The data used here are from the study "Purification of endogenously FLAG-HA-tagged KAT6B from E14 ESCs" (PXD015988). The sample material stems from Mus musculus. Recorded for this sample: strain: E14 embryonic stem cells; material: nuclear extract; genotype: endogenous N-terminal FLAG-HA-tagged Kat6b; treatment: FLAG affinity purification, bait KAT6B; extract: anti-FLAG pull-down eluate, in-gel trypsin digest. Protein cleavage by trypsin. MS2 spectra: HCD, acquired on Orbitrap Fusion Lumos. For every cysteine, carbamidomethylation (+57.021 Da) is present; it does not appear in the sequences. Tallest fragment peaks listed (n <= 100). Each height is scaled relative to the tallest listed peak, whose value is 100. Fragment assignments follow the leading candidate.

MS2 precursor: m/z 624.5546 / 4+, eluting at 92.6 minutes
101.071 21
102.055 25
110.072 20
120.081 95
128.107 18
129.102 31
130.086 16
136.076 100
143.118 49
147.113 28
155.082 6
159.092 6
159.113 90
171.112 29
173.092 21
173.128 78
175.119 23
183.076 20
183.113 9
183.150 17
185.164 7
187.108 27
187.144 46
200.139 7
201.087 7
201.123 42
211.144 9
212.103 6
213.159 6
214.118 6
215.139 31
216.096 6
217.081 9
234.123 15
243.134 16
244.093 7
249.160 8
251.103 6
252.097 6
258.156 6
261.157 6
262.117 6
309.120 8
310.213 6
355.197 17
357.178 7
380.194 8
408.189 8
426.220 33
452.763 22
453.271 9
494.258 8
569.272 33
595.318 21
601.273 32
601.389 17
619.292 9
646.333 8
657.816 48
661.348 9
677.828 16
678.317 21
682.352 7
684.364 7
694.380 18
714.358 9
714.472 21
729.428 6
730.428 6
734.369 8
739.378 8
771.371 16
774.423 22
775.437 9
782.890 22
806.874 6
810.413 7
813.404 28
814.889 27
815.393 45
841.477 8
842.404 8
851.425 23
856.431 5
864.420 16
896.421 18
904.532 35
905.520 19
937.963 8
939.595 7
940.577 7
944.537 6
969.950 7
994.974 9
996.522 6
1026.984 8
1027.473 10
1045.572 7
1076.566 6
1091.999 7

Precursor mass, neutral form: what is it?
Taking the proton mass 1.00728 off the m/z and then multiplying by 4 gives 2494.189 Da.

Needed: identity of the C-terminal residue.
R = arginine.

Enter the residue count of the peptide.
A total of 20 residues.

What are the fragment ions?
y1 = 175.119; y9(2+) = 601.273; y10(2+) = 657.816; y11(2+) = 714.358; y12(2+) = 771.371; y13(2+) = 814.889; y14(2+) = 896.421; y15(2+) = 969.950; y16(2+) = 1026.984; b2 = 201.123; b17(3+) = 682.352; y2-CH4SO = 258.156; y9-CH4SO(2+) = 569.272; y12-CH4SO(2+) = 739.378; y13-CH4SO(2+) = 782.890; y14-CH4SO(2+) = 864.420; y15-CH4SO(2+) = 937.963; b2-H2O = 183.113; a2 = 173.128; LEN internal = 357.178; Q immonium = 101.071; E immonium = 102.055; H immonium = 110.072; F immonium = 120.081; Y immonium = 136.076; y13(2+) 13C = 815.393

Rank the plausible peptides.
1) VTLENFYSNLIAQHEEREM(ox)R (confident)

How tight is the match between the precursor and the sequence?
Using the theoretical m/z of 624.5550, one obtains an error of -0.7 ppm.

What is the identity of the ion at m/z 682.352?
For m/z 682.352, the assignment is b17(3+): the first 17 residues (VTLENFYSNLIAQHEER), charge 3+.